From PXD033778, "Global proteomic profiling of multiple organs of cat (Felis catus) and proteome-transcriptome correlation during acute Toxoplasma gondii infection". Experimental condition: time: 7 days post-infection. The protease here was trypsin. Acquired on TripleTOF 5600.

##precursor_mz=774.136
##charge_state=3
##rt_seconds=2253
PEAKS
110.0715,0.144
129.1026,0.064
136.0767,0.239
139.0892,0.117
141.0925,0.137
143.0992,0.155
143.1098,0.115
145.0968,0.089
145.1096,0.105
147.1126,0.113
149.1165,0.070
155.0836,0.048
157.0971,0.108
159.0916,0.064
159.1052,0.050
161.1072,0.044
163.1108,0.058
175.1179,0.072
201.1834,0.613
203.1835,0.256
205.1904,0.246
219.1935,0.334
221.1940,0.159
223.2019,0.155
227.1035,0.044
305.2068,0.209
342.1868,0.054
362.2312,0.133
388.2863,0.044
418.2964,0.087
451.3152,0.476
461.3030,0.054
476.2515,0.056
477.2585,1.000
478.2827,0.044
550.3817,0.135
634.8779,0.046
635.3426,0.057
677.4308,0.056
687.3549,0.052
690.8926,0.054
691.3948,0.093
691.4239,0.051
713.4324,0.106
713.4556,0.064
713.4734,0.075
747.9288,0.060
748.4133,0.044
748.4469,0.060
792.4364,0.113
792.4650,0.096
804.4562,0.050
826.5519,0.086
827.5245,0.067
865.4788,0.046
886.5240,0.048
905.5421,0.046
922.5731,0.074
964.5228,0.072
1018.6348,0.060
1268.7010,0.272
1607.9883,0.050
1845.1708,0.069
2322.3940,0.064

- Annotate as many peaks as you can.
  136.0767 is imm(Y); 362.2312 is b1; 451.3152 is y1; 477.2585 is b2; 550.3817 is y2; 691.3948 is b7²⁺; 922.5731 is y10²⁺; 1268.7010 is b6

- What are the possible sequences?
  * [iTRAQ8plex]-GDPFK[iTRAQ8plex]DIILYVK[iTRAQ8plex] (99%)

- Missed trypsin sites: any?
  Yes, 1: after K5.

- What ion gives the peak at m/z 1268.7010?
  m/z: 1268.7010 | Ion: b6 | Description: the first 6 residues (GDPFKD), charge 1+

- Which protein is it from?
  Basic leucine zipper and W2 domains 1 (A0ABI7ZY11), residues 332 to 343; the same sequence is also encoded elsewhere (other genes: 8).

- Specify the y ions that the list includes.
  y1, y2 and y10.